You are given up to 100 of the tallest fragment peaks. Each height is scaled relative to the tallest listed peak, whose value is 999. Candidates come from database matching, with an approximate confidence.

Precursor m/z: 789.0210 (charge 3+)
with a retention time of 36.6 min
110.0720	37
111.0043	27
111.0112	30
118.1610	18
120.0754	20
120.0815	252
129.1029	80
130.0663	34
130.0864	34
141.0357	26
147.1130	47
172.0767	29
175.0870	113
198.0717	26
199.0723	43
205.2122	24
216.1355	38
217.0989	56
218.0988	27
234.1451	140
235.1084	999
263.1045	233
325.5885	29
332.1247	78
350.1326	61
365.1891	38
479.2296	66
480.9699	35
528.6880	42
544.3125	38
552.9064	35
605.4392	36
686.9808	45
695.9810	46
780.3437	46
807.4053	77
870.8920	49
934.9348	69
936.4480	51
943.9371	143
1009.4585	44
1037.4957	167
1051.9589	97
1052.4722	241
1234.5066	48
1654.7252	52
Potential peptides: {"DFSETYERYHTESLQNMSK": 0.99}
Modifications: none
Elemental formula: C101H149N27O37S
Calculated mass: 2364.0328 Da
Precursor mass error: +3.5 ppm
Cleavages seen: 10 of 18
From protein: Protein HEXIM1 (HEXIM1, O94992)
Species: Homo sapiens
Peak assignments:
- imm H, 110.0720
- imm F, 120.0815
- y1-H2O, 129.1029
- y1-NH3, 130.0864
- y1, 147.1130
- y2-H2O, 216.1355
- y2, 234.1451
- a2, 235.1084
- b2, 263.1045
- b3-H2O, 332.1247
- b3, 350.1326
- y3, 365.1891
- y4, 479.2296
- y7, 807.4053
- y15-H2O++, 934.9348
- y8, 936.4480
- y15++, 943.9371
- y9, 1037.4957

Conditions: This sample is of Homo sapiens origin. Cleaved with trypsin. The peptide ions were fragmented by HCD.